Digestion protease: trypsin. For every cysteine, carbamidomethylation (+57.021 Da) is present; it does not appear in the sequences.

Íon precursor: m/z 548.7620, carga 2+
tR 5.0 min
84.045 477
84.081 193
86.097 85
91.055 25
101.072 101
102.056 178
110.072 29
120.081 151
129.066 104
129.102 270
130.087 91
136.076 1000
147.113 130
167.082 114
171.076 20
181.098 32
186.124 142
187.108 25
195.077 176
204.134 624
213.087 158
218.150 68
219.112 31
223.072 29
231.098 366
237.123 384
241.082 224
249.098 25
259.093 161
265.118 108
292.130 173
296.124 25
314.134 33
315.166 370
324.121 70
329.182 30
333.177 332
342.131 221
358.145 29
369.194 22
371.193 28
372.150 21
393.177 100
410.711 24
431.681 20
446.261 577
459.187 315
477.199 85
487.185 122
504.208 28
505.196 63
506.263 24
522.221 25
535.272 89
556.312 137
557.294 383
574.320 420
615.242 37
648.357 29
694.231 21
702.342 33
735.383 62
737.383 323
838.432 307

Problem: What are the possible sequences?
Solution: EETYQLEGK
Match probability: 99%

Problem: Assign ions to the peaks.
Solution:
y1	147.113
y2	204.134
y3	333.177
y4	446.261
y5	574.320
y6	737.383
y6 2+	369.194
y7	838.432
b2	259.093
y1-H2O	129.102
y1-NH3	130.087
y2-H2O	186.124
y2-NH3	187.108
y3-H2O	315.166
y5-H2O	556.312
y5-NH3	557.294
y7-H2O 2+	410.711
b2-H2O	241.082
b3-H2O	342.131
b4-H2O	505.196
a1	102.056
a2	231.098
internal-TY-CO	237.123
internal-TY	265.118
internal-YQ	292.130
internal-QLE	371.193
internal-TYQ	393.177
internal-TYQL	506.263
internal-ETYQ	522.221
imm E-H2O	84.045
imm K-NH3	84.081
imm L/I	86.097
imm Q	101.072
imm Y	136.076

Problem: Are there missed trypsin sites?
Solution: Count: 0.

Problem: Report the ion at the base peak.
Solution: The signal at m/z 136.076 is annotated imm Y: the immonium ion of tyrosine.

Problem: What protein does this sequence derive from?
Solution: Thiol peroxidase (tpx, O25151, Helicobacter pylori), residues 8 to 16.

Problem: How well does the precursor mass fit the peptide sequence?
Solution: The m/z should be 548.7615 in theory, so the error is +0.9 ppm.